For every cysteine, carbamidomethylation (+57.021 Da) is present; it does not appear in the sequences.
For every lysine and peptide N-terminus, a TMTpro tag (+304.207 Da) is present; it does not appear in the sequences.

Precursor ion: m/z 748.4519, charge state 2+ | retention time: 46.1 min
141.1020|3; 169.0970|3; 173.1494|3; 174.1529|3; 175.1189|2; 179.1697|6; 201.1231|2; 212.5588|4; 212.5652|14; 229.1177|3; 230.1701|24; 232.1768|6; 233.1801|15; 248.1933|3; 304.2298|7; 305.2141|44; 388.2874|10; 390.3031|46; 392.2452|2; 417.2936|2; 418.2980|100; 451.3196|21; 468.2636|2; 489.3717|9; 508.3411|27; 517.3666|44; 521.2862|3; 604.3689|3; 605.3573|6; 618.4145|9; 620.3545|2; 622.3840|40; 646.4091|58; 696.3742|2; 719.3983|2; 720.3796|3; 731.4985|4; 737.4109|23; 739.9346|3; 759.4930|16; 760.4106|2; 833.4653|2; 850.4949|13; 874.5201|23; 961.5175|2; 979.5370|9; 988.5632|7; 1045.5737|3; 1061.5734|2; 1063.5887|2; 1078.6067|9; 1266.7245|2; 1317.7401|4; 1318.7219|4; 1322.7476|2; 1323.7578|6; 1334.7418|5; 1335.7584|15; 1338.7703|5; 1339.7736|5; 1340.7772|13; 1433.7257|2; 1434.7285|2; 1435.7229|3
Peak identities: y1 +K = 451.3196, y2 +G = 508.3411, y3 +N = 622.3840, y4 +D = 737.4109, y5 +I = 850.4949, y6 +E = 979.5370, y7 +V = 1078.6067, b1 +L = 418.2980, b2 +V = 517.3666, b3 +E = 646.4091, b4 +I = 759.4930, b5 +D = 874.5201, b6 +N = 988.5632, y3-H2O = 604.3689, y3-NH3 = 605.3573, y4-H2O = 719.3983, y4-NH3 = 720.3796, y5-NH3 = 833.4653, y7-NH3 = 1061.5734, a1 = 390.3031, a2 = 489.3717, a3 = 618.4145, a4 = 731.4985, precursor-NH3^2 = 739.9346, int. VE-CO = 201.1231, int. VE = 229.1177, cleaved tag = 305.2141
Matches:
1) LVEIDNGK [99%]
PTMs: only the fixed ones
Molecular formula: C54[13C]14H116N12[15N]4O20
Precursor error: -0.7 ppm
Bond coverage: 7 of 7
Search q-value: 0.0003
Measured neutral mass: 1494.889 Da

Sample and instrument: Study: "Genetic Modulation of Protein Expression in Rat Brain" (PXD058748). The origin of the sample is Rattus norvegicus. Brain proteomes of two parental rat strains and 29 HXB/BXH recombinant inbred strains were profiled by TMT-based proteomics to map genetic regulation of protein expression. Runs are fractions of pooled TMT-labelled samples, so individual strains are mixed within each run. Enzymatic digestion was performed using trypsin. Instrument: Orbitrap Fusion, HCD.